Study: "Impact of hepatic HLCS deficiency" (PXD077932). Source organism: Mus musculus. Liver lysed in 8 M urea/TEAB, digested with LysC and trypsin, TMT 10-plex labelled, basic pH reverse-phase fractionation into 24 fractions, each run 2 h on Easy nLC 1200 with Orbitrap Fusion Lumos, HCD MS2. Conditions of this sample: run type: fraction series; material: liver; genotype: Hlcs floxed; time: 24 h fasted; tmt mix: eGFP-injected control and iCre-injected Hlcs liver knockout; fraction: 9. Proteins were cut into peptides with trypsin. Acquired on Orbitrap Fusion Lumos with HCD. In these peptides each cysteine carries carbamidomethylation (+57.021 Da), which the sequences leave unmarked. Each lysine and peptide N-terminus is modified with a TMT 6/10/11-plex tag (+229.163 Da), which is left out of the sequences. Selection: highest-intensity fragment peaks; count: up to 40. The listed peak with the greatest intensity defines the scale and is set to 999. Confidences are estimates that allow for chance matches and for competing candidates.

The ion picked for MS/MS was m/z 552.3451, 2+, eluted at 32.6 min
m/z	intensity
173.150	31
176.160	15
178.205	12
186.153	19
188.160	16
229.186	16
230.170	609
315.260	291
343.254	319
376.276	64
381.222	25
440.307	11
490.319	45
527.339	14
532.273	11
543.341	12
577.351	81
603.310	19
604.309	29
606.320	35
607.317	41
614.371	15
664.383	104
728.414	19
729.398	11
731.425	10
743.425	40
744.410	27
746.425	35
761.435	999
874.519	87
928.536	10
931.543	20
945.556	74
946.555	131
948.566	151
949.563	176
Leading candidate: IPSSGGK
How sure: 98%
Matched intensity: 74%
Bond coverage: 5 of 6
Protein match: Olfactory receptor Olfr367 (Olfr367, Q7TRY3)
Protein positions: 228-234
Precursor neutral mass: 1102.676 Da
Order taken from the database: none
Annotation: cleaved tag = 230.17; a1 = 315.26; b1 = 343.25; y1 = 376.28; y6^2 = 381.22; b2 = 440.31; y3 = 490.32; b3 = 527.34; precursor-18^2 = 543.34; y4 = 577.35; b4 = 614.37; y5 = 664.38; b6 = 728.41; y6-18 = 743.43; y6-17 = 744.41; y6 = 761.44